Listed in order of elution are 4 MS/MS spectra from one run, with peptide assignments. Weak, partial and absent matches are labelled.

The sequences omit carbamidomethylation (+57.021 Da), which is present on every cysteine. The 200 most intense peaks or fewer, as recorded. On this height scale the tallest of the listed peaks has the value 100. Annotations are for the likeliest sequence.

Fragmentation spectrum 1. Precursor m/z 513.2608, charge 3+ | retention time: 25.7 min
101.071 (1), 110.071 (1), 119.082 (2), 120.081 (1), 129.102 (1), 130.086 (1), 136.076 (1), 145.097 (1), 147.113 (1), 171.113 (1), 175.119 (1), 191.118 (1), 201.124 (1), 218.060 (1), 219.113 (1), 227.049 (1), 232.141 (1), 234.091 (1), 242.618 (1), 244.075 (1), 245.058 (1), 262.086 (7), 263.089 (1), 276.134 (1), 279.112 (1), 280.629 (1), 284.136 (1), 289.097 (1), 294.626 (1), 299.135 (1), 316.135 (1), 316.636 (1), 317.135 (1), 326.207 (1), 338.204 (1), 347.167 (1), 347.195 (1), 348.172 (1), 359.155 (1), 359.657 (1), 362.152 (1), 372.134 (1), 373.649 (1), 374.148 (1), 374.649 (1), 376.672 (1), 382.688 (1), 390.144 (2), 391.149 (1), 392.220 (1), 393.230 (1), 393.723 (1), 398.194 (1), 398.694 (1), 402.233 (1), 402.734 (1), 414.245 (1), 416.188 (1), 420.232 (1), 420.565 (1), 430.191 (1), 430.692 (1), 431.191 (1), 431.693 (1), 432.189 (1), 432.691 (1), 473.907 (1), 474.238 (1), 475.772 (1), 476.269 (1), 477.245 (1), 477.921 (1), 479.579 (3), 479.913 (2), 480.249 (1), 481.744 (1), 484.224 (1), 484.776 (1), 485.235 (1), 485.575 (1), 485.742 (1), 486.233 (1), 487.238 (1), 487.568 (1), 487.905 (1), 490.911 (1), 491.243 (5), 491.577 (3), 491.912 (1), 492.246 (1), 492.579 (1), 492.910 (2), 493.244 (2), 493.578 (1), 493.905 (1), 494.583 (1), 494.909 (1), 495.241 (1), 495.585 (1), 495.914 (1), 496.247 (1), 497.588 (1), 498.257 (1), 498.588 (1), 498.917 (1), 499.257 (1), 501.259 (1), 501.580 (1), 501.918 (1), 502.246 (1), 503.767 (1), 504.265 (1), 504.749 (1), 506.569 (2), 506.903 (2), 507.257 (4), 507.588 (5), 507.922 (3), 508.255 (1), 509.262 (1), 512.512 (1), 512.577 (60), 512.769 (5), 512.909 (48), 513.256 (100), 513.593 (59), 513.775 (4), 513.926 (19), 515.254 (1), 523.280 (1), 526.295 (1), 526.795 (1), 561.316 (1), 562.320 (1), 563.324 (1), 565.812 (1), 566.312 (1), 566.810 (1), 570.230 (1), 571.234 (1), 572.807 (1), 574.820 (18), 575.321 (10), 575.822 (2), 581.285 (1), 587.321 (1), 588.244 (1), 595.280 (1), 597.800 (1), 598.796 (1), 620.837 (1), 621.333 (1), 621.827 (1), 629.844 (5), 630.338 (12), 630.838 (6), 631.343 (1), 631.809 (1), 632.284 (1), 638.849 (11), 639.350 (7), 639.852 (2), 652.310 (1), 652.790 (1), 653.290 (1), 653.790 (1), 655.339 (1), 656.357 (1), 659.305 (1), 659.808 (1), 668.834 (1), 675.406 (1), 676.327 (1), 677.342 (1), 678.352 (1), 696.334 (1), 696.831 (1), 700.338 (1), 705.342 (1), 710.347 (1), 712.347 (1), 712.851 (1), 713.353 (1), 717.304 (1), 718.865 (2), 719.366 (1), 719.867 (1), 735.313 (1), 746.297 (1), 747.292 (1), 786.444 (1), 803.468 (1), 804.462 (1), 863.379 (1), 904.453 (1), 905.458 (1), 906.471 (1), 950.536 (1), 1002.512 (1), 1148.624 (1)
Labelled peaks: {"147.113": "y1", "347.195": "y3", "562.320": "y5", "675.406": "y6", "338.204": "y6 2+", "803.468": "y7", "402.233": "y7 2+", "950.536": "y8", "475.772": "y8 2+", "526.295": "y9 2+", "1148.624": "y10", "574.820": "y10 2+", "638.849": "y11 2+", "718.865": "y12 2+", "479.579": "y12 3+", "262.086": "b2", "390.144": "b3", "588.244": "b5", "735.313": "b6", "863.379": "b7", "631.809": "b11 2+", "696.334": "b12 2+", "129.102": "y1-H2O", "130.086": "y1-NH3", "786.444": "y7-NH3", "393.230": "y7-H2O 2+", "393.723": "y7-NH3 2+", "565.812": "y10-H2O 2+", "566.312": "y10-NH3 2+", "629.844": "y11-H2O 2+", "630.338": "y11-NH3 2+", "710.347": "y12-NH3 2+", "244.075": "b2-H2O", "372.134": "b3-H2O", "570.230": "b5-H2O", "717.304": "b6-H2O", "234.091": "a2", "362.152": "a3", "507.257": "p-H2O 3+", "507.588": "p-NH3 3+", "201.124": "int(LS)", "276.134": "int(FQ)", "289.097": "int(CQ)", "474.238": "int(QPTF)", "587.321": "int(PTFQL)", "101.071": "imm. Q", "120.081": "imm. F", "263.089": "b2 13C", "391.149": "b3 13C", "402.734": "y7 2+ 13C", "476.269": "y8 2+ 13C", "479.913": "y12 3+ 13C", "480.249": "y12 3+ 13C2", "507.922": "p-NH3 3+ 13C", "508.255": "p-NH3 3+ 13C2", "526.795": "y9 2+ 13C", "563.324": "y5 13C", "566.810": "y10-NH3 2+ 13C", "571.234": "b5-H2O 13C", "575.321": "y10 2+ 13C", "575.822": "y10 2+ 13C2", "630.838": "y11-NH3 2+ 13C", "631.343": "y11-NH3 2+ 13C2", "639.350": "y11 2+ 13C", "639.852": "y11 2+ 13C2", "696.831": "b12 2+ 13C", "719.366": "y12 2+ 13C", "719.867": "y12 2+ 13C2"}
Interpretation: TCQPTFQLSKAEK, secure
Precursor mass error: -0.0 ppm
Matched intensity: 26%

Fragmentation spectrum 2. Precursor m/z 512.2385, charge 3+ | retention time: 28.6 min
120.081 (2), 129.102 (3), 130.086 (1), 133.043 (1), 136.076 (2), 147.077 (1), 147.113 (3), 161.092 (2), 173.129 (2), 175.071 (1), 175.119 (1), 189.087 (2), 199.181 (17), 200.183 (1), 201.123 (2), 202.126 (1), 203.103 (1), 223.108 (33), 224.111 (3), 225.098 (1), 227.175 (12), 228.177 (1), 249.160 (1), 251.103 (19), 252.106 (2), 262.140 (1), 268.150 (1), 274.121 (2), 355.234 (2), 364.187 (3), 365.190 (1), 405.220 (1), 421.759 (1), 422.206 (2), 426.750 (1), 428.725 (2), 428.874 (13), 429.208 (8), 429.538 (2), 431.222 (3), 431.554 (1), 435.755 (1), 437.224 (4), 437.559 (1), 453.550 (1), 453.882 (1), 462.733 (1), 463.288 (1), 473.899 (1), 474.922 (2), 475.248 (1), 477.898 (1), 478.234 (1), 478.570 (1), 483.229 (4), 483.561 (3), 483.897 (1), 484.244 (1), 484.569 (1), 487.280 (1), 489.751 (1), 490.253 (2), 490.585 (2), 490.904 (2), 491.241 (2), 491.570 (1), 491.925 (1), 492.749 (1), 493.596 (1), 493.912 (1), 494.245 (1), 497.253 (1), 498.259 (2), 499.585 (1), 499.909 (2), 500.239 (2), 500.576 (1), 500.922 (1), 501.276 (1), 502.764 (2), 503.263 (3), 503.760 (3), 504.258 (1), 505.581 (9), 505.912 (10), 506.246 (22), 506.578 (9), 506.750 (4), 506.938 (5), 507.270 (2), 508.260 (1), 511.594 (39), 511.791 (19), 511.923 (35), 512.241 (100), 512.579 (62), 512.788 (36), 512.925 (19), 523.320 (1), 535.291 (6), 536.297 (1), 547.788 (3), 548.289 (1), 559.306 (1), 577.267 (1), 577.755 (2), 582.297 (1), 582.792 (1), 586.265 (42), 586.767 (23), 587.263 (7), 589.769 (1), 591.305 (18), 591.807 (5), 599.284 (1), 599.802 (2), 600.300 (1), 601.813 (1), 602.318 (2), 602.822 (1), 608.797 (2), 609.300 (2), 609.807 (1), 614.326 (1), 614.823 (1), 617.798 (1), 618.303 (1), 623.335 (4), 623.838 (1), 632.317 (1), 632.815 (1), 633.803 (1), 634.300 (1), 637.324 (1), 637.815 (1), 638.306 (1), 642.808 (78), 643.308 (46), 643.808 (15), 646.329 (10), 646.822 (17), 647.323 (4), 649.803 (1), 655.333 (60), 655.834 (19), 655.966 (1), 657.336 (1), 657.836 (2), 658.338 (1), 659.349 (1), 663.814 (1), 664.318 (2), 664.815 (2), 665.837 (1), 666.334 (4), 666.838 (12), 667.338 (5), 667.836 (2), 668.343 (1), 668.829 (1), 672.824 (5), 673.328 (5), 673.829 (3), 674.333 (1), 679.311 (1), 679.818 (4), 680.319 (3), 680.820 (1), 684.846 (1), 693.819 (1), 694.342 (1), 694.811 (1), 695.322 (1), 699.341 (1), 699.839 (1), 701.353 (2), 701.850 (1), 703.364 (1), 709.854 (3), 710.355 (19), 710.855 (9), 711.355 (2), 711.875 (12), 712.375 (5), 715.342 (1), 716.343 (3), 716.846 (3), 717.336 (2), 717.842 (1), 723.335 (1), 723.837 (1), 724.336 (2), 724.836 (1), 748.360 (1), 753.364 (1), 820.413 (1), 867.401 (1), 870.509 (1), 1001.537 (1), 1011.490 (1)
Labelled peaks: {"147.113": "y1", "405.220": "y7 2+", "462.733": "y8 2+", "1011.490": "y9", "506.246": "y9 2+", "586.265": "y10 2+", "642.808": "y11 2+", "428.874": "y11 3+", "724.336": "y12 2+", "483.229": "y12 3+", "251.103": "b2", "364.187": "b3", "129.102": "y1-H2O", "130.086": "y1-NH3", "577.755": "y10-NH3 2+", "633.803": "y11-H2O 2+", "634.300": "y11-NH3 2+", "223.108": "a2", "512.241": "p 3+", "120.081": "imm. F", "133.043": "imm. C(cam)", "136.076": "imm. Y", "224.111": "a2 13C", "252.106": "b2 13C", "365.190": "b3 13C", "429.208": "y11 3+ 13C", "483.561": "y12 3+ 13C", "483.897": "y12 3+ 13C2", "506.750": "y9 2+ 13C", "512.579": "p 3+ 13C", "586.767": "y10 2+ 13C", "587.263": "y10 2+ 13C2", "643.308": "y11 2+ 13C", "643.808": "y11 2+ 13C2", "724.836": "y12 2+ 13C"}
Interpretation: SYICSDCGKGFIK, secure
Precursor mass error: -1.2 ppm
Matched intensity: 46%

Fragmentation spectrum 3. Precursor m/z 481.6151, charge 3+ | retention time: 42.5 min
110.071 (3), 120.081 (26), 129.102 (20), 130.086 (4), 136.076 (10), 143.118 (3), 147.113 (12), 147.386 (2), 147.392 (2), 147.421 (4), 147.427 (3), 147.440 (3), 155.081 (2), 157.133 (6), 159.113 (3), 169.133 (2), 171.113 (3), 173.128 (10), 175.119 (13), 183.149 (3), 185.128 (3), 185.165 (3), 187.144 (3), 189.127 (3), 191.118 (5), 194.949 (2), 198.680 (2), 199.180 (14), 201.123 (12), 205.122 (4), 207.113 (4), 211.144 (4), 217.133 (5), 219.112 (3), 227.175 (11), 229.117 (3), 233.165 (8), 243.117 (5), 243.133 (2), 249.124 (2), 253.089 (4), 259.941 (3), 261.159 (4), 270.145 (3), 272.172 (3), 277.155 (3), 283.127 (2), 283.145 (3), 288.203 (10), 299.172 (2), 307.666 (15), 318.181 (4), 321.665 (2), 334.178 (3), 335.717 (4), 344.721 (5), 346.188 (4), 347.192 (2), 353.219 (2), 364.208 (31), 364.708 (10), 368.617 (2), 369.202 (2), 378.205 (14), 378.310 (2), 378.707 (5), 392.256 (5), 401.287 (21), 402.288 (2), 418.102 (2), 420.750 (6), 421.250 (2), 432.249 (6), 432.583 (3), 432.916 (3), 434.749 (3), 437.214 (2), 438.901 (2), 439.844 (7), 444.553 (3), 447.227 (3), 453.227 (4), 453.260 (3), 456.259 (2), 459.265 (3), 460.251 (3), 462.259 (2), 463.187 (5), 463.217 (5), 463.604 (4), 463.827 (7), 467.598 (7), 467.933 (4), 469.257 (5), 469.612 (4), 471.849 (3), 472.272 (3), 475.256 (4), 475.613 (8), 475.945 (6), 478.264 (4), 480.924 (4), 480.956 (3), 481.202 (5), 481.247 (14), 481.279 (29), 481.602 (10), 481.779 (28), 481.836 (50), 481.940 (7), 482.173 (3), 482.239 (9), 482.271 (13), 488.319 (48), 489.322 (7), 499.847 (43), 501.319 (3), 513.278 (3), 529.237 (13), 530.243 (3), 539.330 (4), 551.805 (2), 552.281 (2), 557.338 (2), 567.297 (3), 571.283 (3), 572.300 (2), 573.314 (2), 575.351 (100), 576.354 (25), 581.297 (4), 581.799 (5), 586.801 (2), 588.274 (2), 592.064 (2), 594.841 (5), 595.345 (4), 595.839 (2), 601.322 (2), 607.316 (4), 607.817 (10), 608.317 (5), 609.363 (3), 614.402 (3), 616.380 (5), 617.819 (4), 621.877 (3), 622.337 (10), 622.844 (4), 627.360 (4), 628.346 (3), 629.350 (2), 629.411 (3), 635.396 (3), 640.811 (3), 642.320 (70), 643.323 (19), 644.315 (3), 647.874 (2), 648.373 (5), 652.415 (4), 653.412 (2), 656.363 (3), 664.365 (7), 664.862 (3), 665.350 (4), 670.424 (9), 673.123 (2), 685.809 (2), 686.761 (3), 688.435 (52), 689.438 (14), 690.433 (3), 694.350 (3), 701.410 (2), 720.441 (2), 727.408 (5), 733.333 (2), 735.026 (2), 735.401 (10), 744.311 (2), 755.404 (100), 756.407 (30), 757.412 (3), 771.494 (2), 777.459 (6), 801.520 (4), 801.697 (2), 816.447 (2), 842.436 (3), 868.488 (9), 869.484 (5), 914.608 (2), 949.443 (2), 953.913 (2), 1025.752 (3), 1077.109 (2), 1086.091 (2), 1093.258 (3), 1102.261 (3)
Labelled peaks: {"175.119": "y1", "288.203": "y2", "401.287": "y3", "488.319": "y4", "575.351": "y5", "688.435": "y6", "344.721": "y6 2+", "801.520": "y7", "914.608": "y8", "621.877": "y11 2+", "529.237": "b5", "642.320": "b6", "321.665": "b6 2+", "755.404": "b7", "378.205": "b7 2+", "868.488": "b8", "434.749": "b8 2+", "478.264": "b9 2+", "557.338": "y5-H2O", "670.424": "y6-H2O", "335.717": "y6-H2O 2+", "392.256": "y7-H2O 2+", "369.202": "b7-H2O 2+", "469.257": "b9-H2O 2+", "727.408": "a7", "475.613": "p-H2O 3+", "173.128": "int(LS-CO)", "199.180": "int(IL-CO)", "201.123": "int(LS)", "227.175": "int(IL)", "229.117": "int(DI)", "378.707": "b7 2+ 13C", "402.288": "y3 13C", "475.945": "p-H2O 3+ 13C", "489.322": "y4 13C", "530.243": "b5 13C", "576.354": "y5 13C", "643.323": "b6 13C", "689.438": "y6 13C", "756.407": "b7 13C", "757.412": "b7 13C2", "869.484": "b8 13C"}
Interpretation: AERGDILLSSLIR, secure
Precursor mass error: -1.3 ppm
Matched intensity: 46%

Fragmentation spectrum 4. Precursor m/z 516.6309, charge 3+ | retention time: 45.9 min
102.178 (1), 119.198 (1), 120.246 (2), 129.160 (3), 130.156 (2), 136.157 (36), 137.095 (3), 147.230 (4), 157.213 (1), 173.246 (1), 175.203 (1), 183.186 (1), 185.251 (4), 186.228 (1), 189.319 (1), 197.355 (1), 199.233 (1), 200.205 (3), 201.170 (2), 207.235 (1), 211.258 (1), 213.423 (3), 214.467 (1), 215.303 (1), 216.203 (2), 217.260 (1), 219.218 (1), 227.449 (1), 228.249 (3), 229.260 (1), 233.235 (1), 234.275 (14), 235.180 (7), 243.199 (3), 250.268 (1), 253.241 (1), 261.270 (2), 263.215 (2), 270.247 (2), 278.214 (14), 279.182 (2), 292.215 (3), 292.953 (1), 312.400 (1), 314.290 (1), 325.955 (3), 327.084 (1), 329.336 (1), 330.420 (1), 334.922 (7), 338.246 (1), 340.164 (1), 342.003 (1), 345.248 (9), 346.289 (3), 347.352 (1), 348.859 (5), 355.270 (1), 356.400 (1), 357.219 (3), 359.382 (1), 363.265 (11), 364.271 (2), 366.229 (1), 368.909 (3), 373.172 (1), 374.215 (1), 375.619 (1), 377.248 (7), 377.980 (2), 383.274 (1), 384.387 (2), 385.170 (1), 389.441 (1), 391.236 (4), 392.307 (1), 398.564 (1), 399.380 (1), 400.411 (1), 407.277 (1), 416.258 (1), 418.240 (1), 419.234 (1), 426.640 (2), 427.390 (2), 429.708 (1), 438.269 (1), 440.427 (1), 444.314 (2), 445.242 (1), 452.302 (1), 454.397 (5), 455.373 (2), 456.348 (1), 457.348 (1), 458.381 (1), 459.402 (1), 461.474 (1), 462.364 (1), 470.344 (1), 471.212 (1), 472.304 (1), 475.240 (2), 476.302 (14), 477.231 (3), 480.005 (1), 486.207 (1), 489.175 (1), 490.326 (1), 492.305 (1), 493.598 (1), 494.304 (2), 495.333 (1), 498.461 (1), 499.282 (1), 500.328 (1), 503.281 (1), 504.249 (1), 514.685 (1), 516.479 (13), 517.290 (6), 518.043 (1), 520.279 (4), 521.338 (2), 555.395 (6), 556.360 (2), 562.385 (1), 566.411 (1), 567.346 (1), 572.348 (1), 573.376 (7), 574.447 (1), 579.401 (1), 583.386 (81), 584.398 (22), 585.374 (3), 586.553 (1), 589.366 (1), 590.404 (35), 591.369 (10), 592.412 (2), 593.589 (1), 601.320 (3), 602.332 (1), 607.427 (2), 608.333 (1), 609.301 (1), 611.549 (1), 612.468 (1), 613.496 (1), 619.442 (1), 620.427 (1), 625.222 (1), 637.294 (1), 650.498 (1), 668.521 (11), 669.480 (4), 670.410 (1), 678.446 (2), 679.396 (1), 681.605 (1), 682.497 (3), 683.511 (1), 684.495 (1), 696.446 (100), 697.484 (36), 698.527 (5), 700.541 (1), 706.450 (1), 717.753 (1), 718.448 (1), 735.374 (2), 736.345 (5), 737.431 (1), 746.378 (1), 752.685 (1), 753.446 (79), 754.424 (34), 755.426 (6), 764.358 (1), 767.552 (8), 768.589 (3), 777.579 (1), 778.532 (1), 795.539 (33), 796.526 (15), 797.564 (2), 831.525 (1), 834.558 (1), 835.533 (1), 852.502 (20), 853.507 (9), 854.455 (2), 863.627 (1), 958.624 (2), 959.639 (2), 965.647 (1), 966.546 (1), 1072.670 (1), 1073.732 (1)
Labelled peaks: {"383.274": "b3", "696.446": "b6", "735.374": "y6-H2O", "736.345": "y6-NH3"}
Interpretation: LRLAEIVYNIESK, uncertain

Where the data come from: Conditions of this sample: run type: standard. The data were collected using HCD fragmentation. Material: synthetic peptides.